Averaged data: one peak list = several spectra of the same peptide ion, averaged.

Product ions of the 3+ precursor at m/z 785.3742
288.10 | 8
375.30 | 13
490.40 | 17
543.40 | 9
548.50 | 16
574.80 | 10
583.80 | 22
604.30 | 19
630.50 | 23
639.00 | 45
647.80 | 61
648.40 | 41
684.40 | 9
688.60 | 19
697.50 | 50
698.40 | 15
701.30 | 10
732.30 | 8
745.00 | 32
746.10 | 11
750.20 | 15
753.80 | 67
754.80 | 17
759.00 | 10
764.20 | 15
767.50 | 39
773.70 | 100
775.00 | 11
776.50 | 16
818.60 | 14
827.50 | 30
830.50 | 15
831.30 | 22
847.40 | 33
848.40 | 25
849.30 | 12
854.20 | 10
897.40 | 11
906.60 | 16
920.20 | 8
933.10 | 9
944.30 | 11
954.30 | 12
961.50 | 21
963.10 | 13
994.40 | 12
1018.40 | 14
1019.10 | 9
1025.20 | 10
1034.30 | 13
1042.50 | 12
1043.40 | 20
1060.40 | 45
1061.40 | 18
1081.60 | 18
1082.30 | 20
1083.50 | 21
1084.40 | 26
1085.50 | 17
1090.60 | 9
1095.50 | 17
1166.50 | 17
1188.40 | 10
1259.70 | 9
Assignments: 288.10 (y2 +IR), 375.30 (y3 +S), 490.40 (y4 +D), 604.30 (y5 +N), 732.30 (y6 +Q), 847.40 (y7 +D), 994.40 (y8 +M[Oxidation]), 1095.50 (y9 +T), 1166.50 (y10 +A), 583.80 (y10 2+), 647.80 (y11 2+ +Q), 697.50 (y12 2+ +V), 753.80 (y13 2+ +L), 827.50 (y14 2+ +F), 906.60 (y16 2+ +SA), 963.10 (y17 2+ +L), 543.40 (b4), 701.30 (b6 +SA), 961.50 (b8 +FL), 1259.70 (b11 +VQA), 630.50 (b11 2+), 933.10 (b16 2+), 1034.30 (b18 2+ +DS), 1090.60 (b19 2+ +I), 639.00 (y11-H2O 2+), 745.00 (y13-H2O 2+), 1042.50 (b9-H2O), 1025.20 (b18-H2O 2+), 1081.60 (b19-H2O 2+)
Candidates, best first: {"WNELSAFLVQATM[Oxidation]DQNDSIR": "99%"}
Theoretical neutral mass: 2353.1009 Da
Matched intensity: 48%
Organism: Schizosaccharomyces pombe

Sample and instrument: Organism of origin: Schizosaccharomyces pombe. Fragment ions were generated by CID. The fragment scans are low resolution (about ±0.5 m/z).